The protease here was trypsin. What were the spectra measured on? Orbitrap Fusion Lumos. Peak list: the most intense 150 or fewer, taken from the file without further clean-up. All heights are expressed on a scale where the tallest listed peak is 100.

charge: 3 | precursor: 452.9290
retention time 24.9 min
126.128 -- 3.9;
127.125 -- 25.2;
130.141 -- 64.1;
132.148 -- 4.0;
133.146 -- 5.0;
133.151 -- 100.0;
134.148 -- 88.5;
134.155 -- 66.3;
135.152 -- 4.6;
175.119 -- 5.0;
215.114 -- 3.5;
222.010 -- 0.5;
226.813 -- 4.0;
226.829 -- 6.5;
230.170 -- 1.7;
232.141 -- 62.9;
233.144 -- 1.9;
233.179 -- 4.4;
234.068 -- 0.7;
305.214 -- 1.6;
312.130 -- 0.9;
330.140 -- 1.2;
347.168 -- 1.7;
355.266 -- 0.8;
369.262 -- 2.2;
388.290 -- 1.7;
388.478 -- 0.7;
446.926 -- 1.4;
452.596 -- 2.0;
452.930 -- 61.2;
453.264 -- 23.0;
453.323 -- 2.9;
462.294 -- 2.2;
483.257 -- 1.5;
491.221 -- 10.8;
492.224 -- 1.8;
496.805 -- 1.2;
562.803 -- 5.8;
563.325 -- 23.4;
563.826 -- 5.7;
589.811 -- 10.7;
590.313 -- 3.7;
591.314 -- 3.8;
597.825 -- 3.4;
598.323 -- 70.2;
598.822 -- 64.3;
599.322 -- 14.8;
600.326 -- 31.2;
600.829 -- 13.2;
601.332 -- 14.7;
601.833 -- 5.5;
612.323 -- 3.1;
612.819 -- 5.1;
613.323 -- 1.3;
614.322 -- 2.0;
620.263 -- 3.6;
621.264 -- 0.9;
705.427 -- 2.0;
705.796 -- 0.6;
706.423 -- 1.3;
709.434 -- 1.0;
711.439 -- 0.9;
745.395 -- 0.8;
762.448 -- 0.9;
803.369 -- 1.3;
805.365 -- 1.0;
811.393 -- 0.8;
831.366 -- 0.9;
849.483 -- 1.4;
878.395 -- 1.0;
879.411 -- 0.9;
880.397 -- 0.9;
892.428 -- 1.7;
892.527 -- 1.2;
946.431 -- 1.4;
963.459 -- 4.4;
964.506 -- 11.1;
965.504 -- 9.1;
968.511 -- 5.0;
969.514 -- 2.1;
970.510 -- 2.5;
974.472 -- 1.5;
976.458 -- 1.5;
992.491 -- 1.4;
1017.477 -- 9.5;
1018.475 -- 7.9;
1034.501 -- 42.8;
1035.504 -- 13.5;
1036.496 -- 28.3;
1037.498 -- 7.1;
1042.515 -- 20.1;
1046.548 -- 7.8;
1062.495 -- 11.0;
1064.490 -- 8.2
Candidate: [TMTpro]-K[TMTpro]EGSDGR - 0.99
Intensity explained: 54%
Cleavages seen: 6 of 6
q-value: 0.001
Residues the ladder does not order: none
Peak annotations: reporter at 126.128, reporter at 127.125, reporter at 130.141, reporter at 132.148, reporter at 133.146, reporter at 133.151, reporter at 134.148, reporter at 134.155, reporter at 135.152, y1 at 175.119, y2-NH3 at 215.114, y2 at 232.141, y2 13C at 233.144, whole tag at 305.214, y3-NH3 at 330.140, y3 at 347.168, b1++ at 369.262, prec-H2O+++ at 446.926, prec+++ at 452.930, prec+++ 13C at 453.264, b3++ at 462.294, y5 at 491.221, y5 13C at 492.224, b4-H2O++ at 496.805, b5++ at 563.325, b5++ 13C at 563.826, y6 at 620.263, y6 13C at 621.264